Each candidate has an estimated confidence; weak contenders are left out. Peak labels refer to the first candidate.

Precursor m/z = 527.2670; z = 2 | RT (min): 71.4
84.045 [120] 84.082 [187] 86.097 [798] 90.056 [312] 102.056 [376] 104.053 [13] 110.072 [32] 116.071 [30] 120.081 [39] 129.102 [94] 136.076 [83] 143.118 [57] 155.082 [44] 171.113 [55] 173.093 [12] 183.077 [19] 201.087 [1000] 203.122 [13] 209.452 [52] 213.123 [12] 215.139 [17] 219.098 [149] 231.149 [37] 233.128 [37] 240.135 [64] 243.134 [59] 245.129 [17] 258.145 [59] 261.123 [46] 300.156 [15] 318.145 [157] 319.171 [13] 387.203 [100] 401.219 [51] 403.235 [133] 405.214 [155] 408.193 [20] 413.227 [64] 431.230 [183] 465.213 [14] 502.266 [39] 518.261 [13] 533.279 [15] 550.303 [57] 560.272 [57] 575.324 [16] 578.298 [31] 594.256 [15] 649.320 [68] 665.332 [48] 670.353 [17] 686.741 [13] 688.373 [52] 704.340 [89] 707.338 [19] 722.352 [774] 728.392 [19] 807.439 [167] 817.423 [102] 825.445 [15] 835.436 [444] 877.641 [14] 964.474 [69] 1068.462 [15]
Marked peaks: y1 +A (90.06), y2 +E (219.10), y6 (649.32), b2 +KE (258.15), b3 +F (405.21), b4 +P (502.27), b5 +Y (665.33), b6 +G (722.35), b7 +I (835.44), b8 +E (964.47), y2-18 (201.09), b2-18 (240.14), b3-18 (387.20), b6-18 (704.34), b7-18 (817.42), a7 (807.44), p-18^2+ (518.26), int GI-28 (143.12), int GI (171.11), int IE-28 (215.14), int PY-28 (233.13), int IE (243.13), int FP (245.13), int PY (261.12), int GIE (300.16), int PYG (318.15), int FPY (408.19), int PYGI (431.23), int FPYG (465.21), int PYGIE (560.27), immonium E-18 (84.05), immonium K-17 (84.08), immonium L/I (86.10), immonium E (102.06), immonium F (120.08), immonium Y (136.08)
Best match: KEFPYGIEA
Confidence in the match: 99%
Also possible: n/a
Modified residues: none
Precursor error: +1.5 ppm
Explained intensity: 87%
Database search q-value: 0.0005
Order taken from the database: K1-E2

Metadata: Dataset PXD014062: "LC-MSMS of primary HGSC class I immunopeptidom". Species sampled: Homo sapiens. Sample details: material: ovarian tumor tissue; clinical group: high-grade serous ovarian carcinoma; extract: MHC class I immunoprecipitated peptides (W6/32). No protease digestion was performed before the peptides were measured. Analysis was carried out on Q Exactive HF.